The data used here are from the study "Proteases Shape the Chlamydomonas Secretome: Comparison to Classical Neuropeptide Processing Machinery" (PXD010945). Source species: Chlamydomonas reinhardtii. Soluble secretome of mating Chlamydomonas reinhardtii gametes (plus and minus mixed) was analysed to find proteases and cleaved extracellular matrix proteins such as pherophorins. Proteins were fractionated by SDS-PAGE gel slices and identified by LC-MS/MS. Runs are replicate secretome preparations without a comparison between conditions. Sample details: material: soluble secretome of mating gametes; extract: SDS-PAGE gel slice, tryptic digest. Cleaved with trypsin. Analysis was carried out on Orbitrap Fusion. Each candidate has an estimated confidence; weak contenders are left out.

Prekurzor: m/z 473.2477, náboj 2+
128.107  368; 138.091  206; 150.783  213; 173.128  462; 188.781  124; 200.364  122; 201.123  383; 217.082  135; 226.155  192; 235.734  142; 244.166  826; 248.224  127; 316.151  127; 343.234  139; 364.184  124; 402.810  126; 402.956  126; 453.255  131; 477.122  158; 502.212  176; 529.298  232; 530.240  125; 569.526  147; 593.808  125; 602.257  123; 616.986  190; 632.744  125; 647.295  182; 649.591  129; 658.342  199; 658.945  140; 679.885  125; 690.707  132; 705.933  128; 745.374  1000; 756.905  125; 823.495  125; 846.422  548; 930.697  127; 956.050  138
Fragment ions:
  173.13 a2
  201.12 b2
  217.08 internal SE
  226.16 y2-H2O
  244.17 y2
  343.23 y3
  364.18 y7-H2O++
  529.30 y5
  658.34 y6
  745.37 y7
  846.42 y8
Best match: VTSEADVPK
Reliability: 0.99
Modifications: none
Formula: C40H68N10O16
Error: -0.7 ppm
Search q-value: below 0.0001
Organism: Chlamydomonas reinhardtii
Observed mass: 944.481 Da